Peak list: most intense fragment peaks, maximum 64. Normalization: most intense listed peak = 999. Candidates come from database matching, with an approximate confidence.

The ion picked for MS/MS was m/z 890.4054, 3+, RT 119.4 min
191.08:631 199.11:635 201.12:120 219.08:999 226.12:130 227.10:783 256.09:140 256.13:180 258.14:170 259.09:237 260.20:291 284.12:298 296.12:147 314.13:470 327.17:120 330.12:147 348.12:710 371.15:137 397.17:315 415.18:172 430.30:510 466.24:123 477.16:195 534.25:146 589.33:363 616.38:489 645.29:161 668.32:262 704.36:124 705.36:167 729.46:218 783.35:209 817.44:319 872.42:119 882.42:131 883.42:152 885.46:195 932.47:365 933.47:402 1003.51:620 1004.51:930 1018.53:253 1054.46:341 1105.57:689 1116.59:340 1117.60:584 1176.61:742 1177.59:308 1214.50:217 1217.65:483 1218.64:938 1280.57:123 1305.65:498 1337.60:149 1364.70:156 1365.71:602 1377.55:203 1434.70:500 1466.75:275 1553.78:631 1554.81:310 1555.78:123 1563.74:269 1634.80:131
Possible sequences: {"SLGVEAPQTFYVYC(cam)GDVDAMYQR": "very likely"}
Mods: carbamidomethylation on C14
Chemical formula: C118H173N29O38S2
Calculated monoisotopic mass: 2668.1938 Da
Precursor mass error: +0.2 ppm
Matched intensity: 8%
Cleavages seen: 9 of 22
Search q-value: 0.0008
Organism: Cupriavidus metallidurans
Neutral mass: 2668.194 Da
Fragment assignments: y3 (466.24); y5 (668.32); y6 (783.35); y7 (882.42); y9 (1054.46); y10 (1214.50); y11 (1377.55); b2 (201.12); b3 (258.14)
Looks chimeric with: PESTFTLADIDATLER/2 at m/z 889.94, with b2 (227.10); b3 (314.13); b4 (415.18); y5 (589.33); y6 (704.36); y7 (817.44); y8 (932.47); y9 (1003.51); y10 (1116.59); y11 (1217.65); y12 (1364.70)

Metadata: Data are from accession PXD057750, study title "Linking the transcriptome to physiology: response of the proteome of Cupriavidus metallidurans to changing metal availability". The sample is from Cupriavidus metallidurans CH34. Conditions of this sample: medium: Tris-buffered mineral salt medium with sodium gluconate. Proteins were subjected to digestion with trypsin. How were the spectra acquired? On Orbitrap Exploris 480, using HCD.